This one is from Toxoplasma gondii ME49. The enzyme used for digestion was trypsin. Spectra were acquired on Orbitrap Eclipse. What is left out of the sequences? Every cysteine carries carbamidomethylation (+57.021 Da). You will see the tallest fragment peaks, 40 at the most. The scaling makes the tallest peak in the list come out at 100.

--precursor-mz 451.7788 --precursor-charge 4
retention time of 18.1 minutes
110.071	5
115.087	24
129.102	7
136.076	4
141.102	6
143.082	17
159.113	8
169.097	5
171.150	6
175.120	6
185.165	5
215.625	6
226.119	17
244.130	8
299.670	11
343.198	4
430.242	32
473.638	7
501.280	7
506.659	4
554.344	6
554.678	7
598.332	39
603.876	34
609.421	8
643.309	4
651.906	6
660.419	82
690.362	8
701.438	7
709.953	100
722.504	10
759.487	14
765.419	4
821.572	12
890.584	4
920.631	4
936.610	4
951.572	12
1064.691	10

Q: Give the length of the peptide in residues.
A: Number of residues: 18.

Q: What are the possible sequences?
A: AAGSVVLVRPKKPAPASR [99%]

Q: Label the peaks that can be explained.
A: y1 175.120 | y4 430.242 | y4^2 215.625 | y5 501.280 | y6 598.332 | y6^2 299.670 | y9 951.572 | y10^2 554.344 | y12^2 660.419 | y13^2 709.953 | y13^3 473.638 | y14^2 759.487 | y14^3 506.659 | y16^3 554.678 | b2 143.082 | y12-NH3^2 651.906 | y13-NH3^2 701.438 | a2 115.087 | internal-PA-CO 141.102 | internal-PA 169.097 | internal-GSV-H2O 226.119 | internal-GSV 244.130 | internal-GSVV 343.198

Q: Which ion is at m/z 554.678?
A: Identity of m/z 554.678: y16^3 - the last 16 residues (GSVVLVRPKKPAPASR), charge 3+.

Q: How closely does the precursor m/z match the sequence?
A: Taking 451.7783 as the calculated m/z, the error equals +1.0 ppm.

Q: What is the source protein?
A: Uncharacterized protein (TGME49_315610, A0A125YNL3), residues 33 to 50.

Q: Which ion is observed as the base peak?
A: m/z 709.953 = y13^2; the last 13 residues (VLVRPKKPAPASR), charge 2+.